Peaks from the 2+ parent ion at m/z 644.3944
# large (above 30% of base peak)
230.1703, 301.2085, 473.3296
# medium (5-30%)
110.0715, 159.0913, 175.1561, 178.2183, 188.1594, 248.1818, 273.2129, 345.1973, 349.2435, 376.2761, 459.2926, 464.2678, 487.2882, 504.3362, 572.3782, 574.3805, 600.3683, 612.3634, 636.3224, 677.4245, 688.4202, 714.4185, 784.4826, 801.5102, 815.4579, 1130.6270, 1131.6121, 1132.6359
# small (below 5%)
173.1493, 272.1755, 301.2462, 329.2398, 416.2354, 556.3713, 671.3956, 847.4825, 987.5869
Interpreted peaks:
- y1 +K[TMT6plex], 376.2761
- y2 +P, 473.3296
- y3 +T, 574.3805
- y4 +N, 688.4202
- y5 +I, 801.5102
- y6 +W, 987.5869
- b1 +[TMT6plex]-A, 301.2085
- b2 +W, 487.2882
- b3 +I, 600.3683
- b4 +N, 714.4185
- b5 +T, 815.4579
- y3-H2O, 556.3713
- y4-NH3, 671.3956
- y5-NH3, 784.4826
- a1, 273.2129
- a2, 459.2926
- a3, 572.3782
- immonium W, 159.0913
- whole tag, 230.1703
Possible identities:
  [TMT6plex]-AWINTPK[TMT6plex] [firm]
Modifications: a TMT 6/10/11-plex tag on the N-terminus and a TMT 6/10/11-plex tag on K7
Molecular formula: C55[13C]8H100N12[15N]2O14
Precursor error: -0.8 ppm
Bonds covered: 6 of 6
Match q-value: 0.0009
Source protein: Peroxiredoxin-1 (Prdx1, P35700)
Residues: 86-92
Protein's organism: Mus musculus
Precursor neutral mass: 1286.774 Da
Termini: one end was not made by the enzyme
Order taken from the database: none

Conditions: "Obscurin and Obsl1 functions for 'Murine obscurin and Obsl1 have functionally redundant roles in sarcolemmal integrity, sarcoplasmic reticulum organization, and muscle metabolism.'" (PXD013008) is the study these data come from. Sample organism: Mus musculus. Conditions of this sample: run type: fraction series; material: soleus muscle. Protease for the digest: trypsin. Fragmentation: HCD; instrument: LTQ Orbitrap Elite.